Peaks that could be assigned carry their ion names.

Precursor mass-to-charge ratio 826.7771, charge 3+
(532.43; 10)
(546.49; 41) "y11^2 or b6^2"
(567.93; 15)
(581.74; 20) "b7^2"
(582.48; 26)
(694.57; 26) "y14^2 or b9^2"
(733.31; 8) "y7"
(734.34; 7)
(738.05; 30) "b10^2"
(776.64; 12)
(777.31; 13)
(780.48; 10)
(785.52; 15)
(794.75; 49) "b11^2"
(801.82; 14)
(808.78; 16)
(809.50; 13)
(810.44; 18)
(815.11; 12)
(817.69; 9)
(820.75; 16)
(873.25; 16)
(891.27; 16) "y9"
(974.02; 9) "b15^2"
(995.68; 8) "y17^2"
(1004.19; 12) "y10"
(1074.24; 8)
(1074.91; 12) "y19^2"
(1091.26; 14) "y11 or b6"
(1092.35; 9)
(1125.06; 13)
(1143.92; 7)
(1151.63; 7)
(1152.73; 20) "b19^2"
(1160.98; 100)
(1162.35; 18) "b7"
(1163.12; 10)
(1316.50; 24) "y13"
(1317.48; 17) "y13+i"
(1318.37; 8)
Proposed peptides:
1. [TMT6plex]-TSANMK[TMT6plex]APQSLASSNSAQAR [very high, 99%]
PTMs: a TMT 6/10/11-plex tag on the N-terminus and a TMT 6/10/11-plex tag on K6
Molecular formula: C96[13C]8H178N30[15N]2O35S
Calculated monoisotopic mass: 2477.3062 Da
Bonds covered: 8 of 19
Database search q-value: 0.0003
Protein match: Neuronal migration protein doublecortin (DCX, O43602)
Residues: 152-171

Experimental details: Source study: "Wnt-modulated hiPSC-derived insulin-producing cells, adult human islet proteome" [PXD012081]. The biological material was derived from Homo sapiens. Recorded for this sample: run type: fraction series; material: hiPSC-derived pancreatic endocrine cells and adult pancreatic islets (mixed in TMT pool); extract: basic pH reversed-phase peptide fraction. The peptides result from digestion with trypsin. Instrument used: Orbitrap Fusion. Fragmentation used: CID. Low-resolution MS/MS; allow 0.5 m/z on fragment masses.